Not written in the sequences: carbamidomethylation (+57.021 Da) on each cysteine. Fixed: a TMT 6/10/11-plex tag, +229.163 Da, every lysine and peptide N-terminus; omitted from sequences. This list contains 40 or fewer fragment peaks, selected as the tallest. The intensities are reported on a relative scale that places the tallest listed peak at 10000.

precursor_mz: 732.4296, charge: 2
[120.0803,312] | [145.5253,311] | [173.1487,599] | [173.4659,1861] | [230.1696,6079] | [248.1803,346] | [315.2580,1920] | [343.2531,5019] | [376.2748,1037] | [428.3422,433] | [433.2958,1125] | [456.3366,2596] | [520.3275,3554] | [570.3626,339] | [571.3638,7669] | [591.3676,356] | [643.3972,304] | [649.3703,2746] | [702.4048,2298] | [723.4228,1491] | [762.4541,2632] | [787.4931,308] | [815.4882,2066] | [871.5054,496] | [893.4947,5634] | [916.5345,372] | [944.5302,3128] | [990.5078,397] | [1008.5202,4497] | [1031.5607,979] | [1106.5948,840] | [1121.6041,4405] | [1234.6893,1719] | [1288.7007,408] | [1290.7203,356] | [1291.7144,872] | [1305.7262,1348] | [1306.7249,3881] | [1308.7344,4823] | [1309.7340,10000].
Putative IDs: {"LIDMLESGK": "firm"}
Modifications: only the fixed ones
Precursor error: -1.7 ppm
Matched intensity: 67%
Stretches of unproven order: none
Ion assignments: 230.1696 whole tag, 315.2580 a1, 343.2531 b1, 376.2748 y1, 428.3422 a2, 433.2958 y2, 456.3366 b2, 520.3275 y3, 571.3638 b3, 649.3703 y4, 702.4048 b4, 723.4228 precursor-H2O++, 762.4541 y5, 787.4931 a5, 815.4882 b5, 893.4947 y6, 916.5345 a6, 944.5302 b6, 990.5078 y7-H2O, 1008.5202 y7, 1031.5607 b7, 1121.6041 y8

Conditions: Sample: Thermochaetoides thermophila. Experimental condition: strain: CGMCC 3.17990; material: mycelium; medium: CCM medium; time: 3 days growth; temperature: 30, 50 and 55 °C mixed in one TMT set; fraction: 6. For digestion, trypsin was used. Spectra were recorded on Q Exactive Plus using HCD fragmentation.